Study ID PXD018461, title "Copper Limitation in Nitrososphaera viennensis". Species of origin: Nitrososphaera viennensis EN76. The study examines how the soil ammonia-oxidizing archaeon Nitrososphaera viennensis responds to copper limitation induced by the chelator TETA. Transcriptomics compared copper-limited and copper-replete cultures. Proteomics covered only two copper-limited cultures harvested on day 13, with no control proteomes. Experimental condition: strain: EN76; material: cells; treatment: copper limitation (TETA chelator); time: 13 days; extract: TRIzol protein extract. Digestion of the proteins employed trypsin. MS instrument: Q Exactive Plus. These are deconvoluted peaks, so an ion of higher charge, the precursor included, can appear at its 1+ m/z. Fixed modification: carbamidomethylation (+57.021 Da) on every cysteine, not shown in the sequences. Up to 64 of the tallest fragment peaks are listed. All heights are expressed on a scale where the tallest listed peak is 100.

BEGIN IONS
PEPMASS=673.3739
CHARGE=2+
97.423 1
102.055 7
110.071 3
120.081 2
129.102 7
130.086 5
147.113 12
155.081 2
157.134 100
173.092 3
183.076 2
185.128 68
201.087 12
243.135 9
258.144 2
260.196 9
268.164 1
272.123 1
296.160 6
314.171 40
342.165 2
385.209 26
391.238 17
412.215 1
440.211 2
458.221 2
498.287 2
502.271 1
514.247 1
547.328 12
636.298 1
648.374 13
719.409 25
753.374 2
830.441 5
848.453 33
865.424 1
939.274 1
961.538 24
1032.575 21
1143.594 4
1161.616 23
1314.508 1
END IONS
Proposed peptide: AIEALEATGVMLK 99%
Chemical formula: C59H104N14O19S; Explained intensity: 95%; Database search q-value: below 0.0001; Protein: DUF2203 domain-containing protein (NVIE_006080, A0A060HMK9); Location: 68-80; Organism: Nitrososphaera viennensis; Observed mass: 1344.733 Da; Order taken from the database: A1-I2, G9-V10
Fragment assignments: {"y1": 147.113, "y2": 260.196, "y3": 391.238, "y5": 547.328, "y6": 648.374, "y7": 719.409, "y8": 848.453, "y9": 961.538, "y10": 1032.575, "y11": 1161.616, "b2": 185.128, "b3": 314.171, "b4": 385.209, "b5": 498.287, "y1-H2O": 129.102, "y1-NH3": 130.086, "y8-H2O": 830.441, "b3-H2O": 296.160, "a2": 157.134, "AT-H2O internal": 155.081, "AT internal": 173.092, "EA-H2O internal": 183.076, "EA internal": 201.087, "IE internal": 243.135, "TGV internal": 258.144, "imm(E)": 102.055}